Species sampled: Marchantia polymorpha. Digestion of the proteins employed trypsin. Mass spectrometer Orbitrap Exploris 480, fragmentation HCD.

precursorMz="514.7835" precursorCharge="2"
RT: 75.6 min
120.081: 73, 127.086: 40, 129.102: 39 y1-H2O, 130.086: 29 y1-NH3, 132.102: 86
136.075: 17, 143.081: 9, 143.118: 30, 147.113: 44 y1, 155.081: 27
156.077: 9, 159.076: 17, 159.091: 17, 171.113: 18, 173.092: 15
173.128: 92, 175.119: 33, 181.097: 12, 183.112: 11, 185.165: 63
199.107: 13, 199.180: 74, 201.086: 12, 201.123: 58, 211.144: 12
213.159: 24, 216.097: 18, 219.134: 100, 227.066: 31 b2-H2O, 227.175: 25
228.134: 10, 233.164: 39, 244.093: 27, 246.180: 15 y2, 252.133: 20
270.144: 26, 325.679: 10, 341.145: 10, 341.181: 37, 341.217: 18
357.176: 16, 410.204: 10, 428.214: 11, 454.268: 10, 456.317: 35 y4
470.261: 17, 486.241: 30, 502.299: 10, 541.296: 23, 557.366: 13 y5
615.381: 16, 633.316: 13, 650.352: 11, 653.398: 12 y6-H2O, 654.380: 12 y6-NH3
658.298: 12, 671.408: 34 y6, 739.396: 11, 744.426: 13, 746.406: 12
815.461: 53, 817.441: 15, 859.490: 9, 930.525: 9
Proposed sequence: [Acetyl]-SDLNTPLVK (highly likely)
Elemental formula: C45H77N11O16
Calculated monoisotopic mass: 1027.5550 Da
Error: -2.5 ppm
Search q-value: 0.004
Protein: Delta(24)-sterol reductase (AXG93_3544s1030, A0A176VRE0)
Taxon: Marchantia polymorpha
Measured neutral mass: 1027.552 Da